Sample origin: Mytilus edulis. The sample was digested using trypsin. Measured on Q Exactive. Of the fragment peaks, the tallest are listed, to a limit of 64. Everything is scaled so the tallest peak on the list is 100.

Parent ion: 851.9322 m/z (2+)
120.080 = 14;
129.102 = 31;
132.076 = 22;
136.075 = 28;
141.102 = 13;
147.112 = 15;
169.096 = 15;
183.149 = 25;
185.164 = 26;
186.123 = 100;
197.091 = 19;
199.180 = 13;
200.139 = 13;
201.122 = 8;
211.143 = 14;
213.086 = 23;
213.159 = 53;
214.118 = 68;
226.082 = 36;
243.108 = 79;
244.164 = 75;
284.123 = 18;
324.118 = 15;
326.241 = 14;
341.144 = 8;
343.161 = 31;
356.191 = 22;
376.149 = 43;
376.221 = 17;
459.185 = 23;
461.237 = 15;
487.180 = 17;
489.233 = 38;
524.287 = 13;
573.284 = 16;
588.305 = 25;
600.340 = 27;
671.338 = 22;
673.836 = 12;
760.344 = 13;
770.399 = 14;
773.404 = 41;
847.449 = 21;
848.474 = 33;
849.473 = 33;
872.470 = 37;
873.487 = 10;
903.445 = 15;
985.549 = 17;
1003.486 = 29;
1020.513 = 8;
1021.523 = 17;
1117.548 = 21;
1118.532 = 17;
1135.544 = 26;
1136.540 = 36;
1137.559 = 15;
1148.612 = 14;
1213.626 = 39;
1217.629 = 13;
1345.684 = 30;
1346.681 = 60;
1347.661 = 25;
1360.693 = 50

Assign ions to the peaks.
147.112 is y1 +K, 244.164 is y2 +P, 573.284 is y5 +DVD, 773.404 is y7 +TV, 872.470 is y8 +V, 985.549 is y9 +L, 1148.612 is y10 +Y, 1360.693 is y12 +PD, 214.118 is b2 +NV, 343.161 is b3 +E, 129.102 is y1-H2O, 197.091 is b2-NH3, 186.123 is a2, 376.149 is int(PDY), 376.221 is int(YLV), 489.233 is int(PDYL), 136.075 is immonium Y

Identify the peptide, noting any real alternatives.
NVEPDYLVTVDVDPK, confident

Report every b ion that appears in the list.
b2 and b3.

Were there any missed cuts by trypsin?
Missed sites: 0.

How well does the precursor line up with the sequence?
The calculated value is m/z 851.9303, and the resulting error is +2.2 ppm.